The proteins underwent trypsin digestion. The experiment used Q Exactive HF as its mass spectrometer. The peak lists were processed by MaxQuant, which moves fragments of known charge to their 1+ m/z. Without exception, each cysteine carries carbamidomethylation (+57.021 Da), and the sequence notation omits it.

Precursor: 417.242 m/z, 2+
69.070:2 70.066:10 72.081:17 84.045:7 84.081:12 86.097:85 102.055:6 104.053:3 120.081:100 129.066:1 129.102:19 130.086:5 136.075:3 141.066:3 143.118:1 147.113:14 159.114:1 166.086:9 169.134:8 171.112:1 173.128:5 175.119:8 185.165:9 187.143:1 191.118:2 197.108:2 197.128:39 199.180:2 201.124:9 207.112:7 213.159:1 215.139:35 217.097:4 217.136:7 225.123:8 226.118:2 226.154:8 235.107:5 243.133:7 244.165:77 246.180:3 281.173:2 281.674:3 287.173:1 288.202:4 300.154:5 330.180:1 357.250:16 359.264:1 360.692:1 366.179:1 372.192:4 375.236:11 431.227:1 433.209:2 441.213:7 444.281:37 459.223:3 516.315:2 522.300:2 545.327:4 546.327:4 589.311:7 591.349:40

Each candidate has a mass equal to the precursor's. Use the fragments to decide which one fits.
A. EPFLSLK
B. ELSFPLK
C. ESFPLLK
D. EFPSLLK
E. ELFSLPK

E, ELFSLPK.

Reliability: almost certain
What each peak is:
| m/z | ion |
|---|---|
| 70.07 | Imm-P |
| 84.05 | Imm-E-H2O |
| 84.08 | Imm-K-NH3 |
| 86.10 | Imm-L/I |
| 102.06 | a1+ |
| 120.08 | Imm-F |
| 129.10 | y1-H2O+ |
| 130.09 | y1-NH3+ |
| 147.11 | y1+ |
| 173.13 | internal SL-CO |
| 201.12 | internal SL |
| 207.11 | internal FS-CO |
| 215.14 | a2+ |
| 217.10 | internal FS-H2O |
| 225.12 | b2-H2O+ |
| 226.15 | y2-H2O+ |
| 235.11 | internal FS |
| 243.13 | b2+ |
| 244.17 | y2+ |
| 287.17 | y5-H2O++ |
| 357.25 | y3+ |
| 372.19 | b3-H2O+ |
| 444.28 | y4+ |
| 459.22 | b4-H2O+ |
| 591.35 | y5+ |